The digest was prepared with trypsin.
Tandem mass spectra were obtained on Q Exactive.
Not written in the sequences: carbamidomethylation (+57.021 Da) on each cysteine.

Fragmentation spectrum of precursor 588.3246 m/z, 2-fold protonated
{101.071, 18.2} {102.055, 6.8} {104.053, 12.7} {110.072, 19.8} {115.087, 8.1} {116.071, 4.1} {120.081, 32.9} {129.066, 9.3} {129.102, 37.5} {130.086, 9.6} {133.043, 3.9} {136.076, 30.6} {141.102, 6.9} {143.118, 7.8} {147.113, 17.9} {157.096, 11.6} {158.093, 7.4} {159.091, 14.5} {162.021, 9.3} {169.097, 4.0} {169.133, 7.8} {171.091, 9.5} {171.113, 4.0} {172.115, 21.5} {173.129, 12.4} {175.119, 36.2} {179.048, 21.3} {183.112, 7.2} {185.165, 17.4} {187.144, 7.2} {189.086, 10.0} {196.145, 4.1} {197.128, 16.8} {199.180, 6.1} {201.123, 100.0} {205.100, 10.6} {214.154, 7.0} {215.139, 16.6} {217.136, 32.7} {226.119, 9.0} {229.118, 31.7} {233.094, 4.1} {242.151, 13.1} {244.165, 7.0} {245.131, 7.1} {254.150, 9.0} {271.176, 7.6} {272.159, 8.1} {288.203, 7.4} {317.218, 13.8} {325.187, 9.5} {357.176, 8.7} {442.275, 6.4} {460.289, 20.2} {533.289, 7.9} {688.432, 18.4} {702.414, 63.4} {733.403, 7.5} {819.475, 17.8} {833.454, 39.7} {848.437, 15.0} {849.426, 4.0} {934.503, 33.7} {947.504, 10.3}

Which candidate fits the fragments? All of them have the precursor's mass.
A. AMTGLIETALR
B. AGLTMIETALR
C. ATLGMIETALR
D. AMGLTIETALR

B fits best. b and y ions that find a matching peak: 4 for A, 8 for B, 5 for C and 4 for D.

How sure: 99%
Identified fragments:
ion	m/z
a2	101.071
imm E	102.055
imm M	104.053
b2	129.066
y1-NH3	158.093
y1	175.119
a3	214.154
b3	242.151
internal GLT-H2O	254.150
y2-NH3	271.176
internal GLT	272.159
y2	288.203
b4-H2O	325.187
y4-H2O	442.275
y4	460.289
y6	702.414
y7	833.454
y8	934.503